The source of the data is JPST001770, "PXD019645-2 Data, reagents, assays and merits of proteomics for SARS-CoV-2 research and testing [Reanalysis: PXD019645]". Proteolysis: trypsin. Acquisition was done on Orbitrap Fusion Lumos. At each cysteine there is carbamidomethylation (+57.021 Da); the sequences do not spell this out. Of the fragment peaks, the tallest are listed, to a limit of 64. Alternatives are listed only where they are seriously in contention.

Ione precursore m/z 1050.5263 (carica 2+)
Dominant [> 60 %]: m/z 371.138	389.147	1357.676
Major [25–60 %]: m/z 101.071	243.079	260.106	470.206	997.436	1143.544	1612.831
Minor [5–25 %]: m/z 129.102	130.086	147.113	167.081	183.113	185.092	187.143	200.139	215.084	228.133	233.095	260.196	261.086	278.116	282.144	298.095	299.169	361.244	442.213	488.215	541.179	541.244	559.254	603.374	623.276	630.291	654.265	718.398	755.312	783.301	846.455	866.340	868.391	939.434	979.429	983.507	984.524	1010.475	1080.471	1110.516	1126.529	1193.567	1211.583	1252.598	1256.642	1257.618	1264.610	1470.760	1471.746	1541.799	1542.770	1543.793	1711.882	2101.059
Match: EMQVAALTICHQDLETLK
Confidence: 0.99
Chemical formula: C89H150N24O30S2
Calculated mass: 2099.0391 Da
Error: -0.5 ppm
Cleavages seen: 15 of 17
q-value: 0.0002
Precursor neutral mass: 2099.038 Da
Residues the ladder does not order: E1-M2, L14-E15
Assignments:
- 371.138: b3-H2O+
- 389.147: b3+
- 1357.676: y11+
- 1143.544: y9+
- 1612.831: y14+
- 101.071: imm. Q
- 243.079: b2-H2O+
- 260.106: internal MQ
- 470.206: b4-H2O+
- 846.455: y7+
- 983.507: y8+
- 559.254: b5+
- 488.215: b4+
- 361.244: y3+
- 630.291: b6+
- 233.095: a2+
- 1541.799: y13+
- 147.113: y1+
- 603.374: y5+
- 541.244: b5-H2O+
- 718.398: y6+
- 1470.760: y12+
- 1256.642: y10+
- 228.133: internal QV
- 200.139: internal QV-CO
- 299.169: internal QVA
- 298.095: internal CH
- 261.086: b2+
- 260.196: y2+
- 541.179: internal CHQD
- 129.102: y1-H2O+
- 1126.529: y9-NH3+
- 130.086: y1-NH3+